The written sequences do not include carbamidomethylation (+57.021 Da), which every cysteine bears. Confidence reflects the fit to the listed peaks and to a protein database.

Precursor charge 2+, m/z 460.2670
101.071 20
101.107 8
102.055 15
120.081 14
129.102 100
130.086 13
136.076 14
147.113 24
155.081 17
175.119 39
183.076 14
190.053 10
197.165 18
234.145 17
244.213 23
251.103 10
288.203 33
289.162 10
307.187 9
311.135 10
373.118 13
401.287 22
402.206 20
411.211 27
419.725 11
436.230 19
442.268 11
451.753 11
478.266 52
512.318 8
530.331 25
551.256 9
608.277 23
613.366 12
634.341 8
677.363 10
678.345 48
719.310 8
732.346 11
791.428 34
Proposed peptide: KIAEPFSK
ID confidence: 99%
Modifications: none
Formula: C43H70N10O12
Theoretical neutral mass: 918.5175 Da
Error: +2.2 ppm
Explained intensity: 43%
Order taken from the database: A3-E4, P5-F6
Peak assignments: 101.107 [a1]; 102.055 [E immonium]; 120.081 [F immonium]; 129.102 [y1-H2O]; 130.086 [y1-NH3]; 147.113 [y1]; 234.145 [y2]; 442.268 [b4]; 451.753 [precursor-NH3²⁺]; 478.266 [y4]; 678.345 [y6]; 791.428 [y7]

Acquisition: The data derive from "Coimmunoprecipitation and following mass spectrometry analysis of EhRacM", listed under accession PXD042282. The sample was taken from Entamoeba histolytica HM-1:IMSS. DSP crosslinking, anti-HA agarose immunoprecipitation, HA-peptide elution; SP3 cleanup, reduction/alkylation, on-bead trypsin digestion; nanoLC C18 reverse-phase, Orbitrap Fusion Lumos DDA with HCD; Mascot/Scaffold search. Peptides were generated by digestion with trypsin. Which instrument? Orbitrap Fusion Lumos.